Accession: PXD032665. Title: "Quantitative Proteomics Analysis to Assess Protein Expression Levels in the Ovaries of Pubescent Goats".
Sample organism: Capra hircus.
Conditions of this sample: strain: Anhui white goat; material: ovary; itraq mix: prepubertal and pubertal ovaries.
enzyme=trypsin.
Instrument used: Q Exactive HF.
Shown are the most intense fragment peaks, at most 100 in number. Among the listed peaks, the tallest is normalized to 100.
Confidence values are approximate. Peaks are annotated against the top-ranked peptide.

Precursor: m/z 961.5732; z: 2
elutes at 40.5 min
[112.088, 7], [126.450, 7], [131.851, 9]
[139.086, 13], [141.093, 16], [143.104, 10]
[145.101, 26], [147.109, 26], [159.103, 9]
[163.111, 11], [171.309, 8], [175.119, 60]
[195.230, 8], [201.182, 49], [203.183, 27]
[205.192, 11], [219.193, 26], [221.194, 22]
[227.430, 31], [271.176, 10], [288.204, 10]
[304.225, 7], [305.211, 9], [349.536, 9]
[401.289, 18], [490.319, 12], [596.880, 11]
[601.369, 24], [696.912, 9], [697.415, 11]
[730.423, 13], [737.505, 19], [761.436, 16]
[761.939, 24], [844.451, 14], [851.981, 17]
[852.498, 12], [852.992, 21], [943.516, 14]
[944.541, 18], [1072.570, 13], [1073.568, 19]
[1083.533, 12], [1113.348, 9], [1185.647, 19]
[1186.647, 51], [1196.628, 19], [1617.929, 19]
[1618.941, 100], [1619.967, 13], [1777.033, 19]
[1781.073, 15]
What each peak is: 112.088 [imm(R-17)]; 175.119 [y1]; 271.176 [y2-17]; 288.204 [y2]; 305.211 [intact tag]; 401.289 [y3]; 596.880 [b5^2]; 601.369 [y5]; 696.912 [b7^2]; 697.415 [b7^2 13C]; 730.423 [y6]; 737.505 [b1]; 761.436 [b8^2]; 761.939 [b8^2 13C]; 844.451 [y7]; 943.516 [y8]; 1072.570 [y9]; 1185.647 [y10]; 1617.929 [b9-17]
Sequence: [iTRAQ8plex]-K[iTRAQ8plex]LEVNEAELLR
Confidence: 99%
Elemental formula: C71[13C]14H148N22[15N]2O25 | Mass error: -7.2 ppm | Bonds covered: 10 of 10 | Measured neutral mass: 1921.132 Da